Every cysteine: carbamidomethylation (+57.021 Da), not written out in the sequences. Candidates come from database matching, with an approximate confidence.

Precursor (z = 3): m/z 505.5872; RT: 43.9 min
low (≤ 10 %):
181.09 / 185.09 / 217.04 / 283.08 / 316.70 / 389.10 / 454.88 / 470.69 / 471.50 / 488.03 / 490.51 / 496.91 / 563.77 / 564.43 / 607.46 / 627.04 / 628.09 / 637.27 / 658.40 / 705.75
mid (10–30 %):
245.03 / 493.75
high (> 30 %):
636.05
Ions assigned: 217.04 is a2; 245.03 is b2; 454.88 is y7(2+); 490.51 is y8(2+); 563.77 is y9(2+); 627.04 is y11-H2O(2+); 636.05 is y11(2+)
Putative peptide: DEGSFAYLTIKDR
Probability correct: 0.90
Modifications: none
Formula: C67H103N17O23
Theoretical neutral mass: 1513.7413 Da
Explained intensity: 75%
From protein: Damage-control phosphatase ARMT1 (Armt1, A6H630)
Location: 12-24
Order not fixed by the main ion series: D1-E2, G3-S4, Y7-R13

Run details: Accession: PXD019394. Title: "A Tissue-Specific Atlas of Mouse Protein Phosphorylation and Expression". The sample derives from Mus musculus. Sample conditions: run type: fraction series; material: testis; extract: phosphopeptides, SCX-IMAC enrichment; fraction: 11. Enzyme: trypsin. Fragmentation: CID; instrument: LTQ Orbitrap. The fragment scans are low resolution (about ±0.5 m/z).